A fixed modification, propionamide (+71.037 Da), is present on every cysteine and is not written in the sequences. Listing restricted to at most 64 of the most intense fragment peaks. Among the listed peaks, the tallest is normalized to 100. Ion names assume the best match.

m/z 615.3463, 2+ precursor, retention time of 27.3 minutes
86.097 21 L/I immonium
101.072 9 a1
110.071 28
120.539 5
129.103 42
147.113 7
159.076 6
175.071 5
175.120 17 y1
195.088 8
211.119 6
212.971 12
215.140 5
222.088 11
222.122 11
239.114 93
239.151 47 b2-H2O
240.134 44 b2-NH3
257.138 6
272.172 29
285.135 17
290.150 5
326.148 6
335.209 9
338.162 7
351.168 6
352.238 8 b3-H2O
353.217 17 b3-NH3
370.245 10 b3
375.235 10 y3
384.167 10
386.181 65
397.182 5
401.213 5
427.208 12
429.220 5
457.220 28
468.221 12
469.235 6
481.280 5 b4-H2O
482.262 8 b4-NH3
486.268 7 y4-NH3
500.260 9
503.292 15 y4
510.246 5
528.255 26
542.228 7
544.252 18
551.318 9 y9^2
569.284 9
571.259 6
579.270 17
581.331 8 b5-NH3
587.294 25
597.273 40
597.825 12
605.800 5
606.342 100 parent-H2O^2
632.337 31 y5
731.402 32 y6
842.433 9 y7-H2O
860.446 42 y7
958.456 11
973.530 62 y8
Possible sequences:
1) QKLEVEQSLR (very strong, 99%)
Chemical formula: C52H92N16O18
Calculated monoisotopic mass: 1228.6776 Da
Intensity explained: 44%
Bonds covered: 8 of 9
Protein: Plasmalemma vesicle associated protein (PLVAP, Q3ZC85)
Taxon: Bos taurus

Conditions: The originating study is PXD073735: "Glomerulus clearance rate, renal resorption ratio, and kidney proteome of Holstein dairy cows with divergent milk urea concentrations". Species of origin: Bos taurus. The sample: strain: German Holstein; material: kidney cortex and medulla; medium: total mixed ration, 15% crude protein. Digest: trypsin. Instrument: Q Exactive HF.